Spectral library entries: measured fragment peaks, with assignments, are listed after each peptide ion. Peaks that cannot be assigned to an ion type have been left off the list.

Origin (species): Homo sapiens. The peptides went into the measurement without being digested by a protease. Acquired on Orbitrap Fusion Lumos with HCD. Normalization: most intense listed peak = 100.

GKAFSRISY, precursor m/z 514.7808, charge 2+
120.081 [2] F immonium,
136.076 [3] Y immonium,
169.097 [6] b2-NH3,
182.081 [4] y1,
186.124 [24] b2,
239.151 [6] b3-H2O,
240.135 [2] b3-NH3,
257.161 [7] b3,
269.113 [3] y2,
376.235 [1] a4,
404.229 [2] b4,
424.243 [1] b8^2+,
486.271 [5] y8^2+,
506.270 [2] p-NH3^2+,
538.298 [2] y4,
625.331 [15] y5,
647.361 [2] b6,
732.449 [1] a7,
760.448 [2] b7,
772.400 [42] y6,
825.425 [2] y7-H2O,
843.437 [100] y7,
847.481 [2] b8
Chance of being right: 85%
Could also be: GKAFSLRSY (prob. 10%)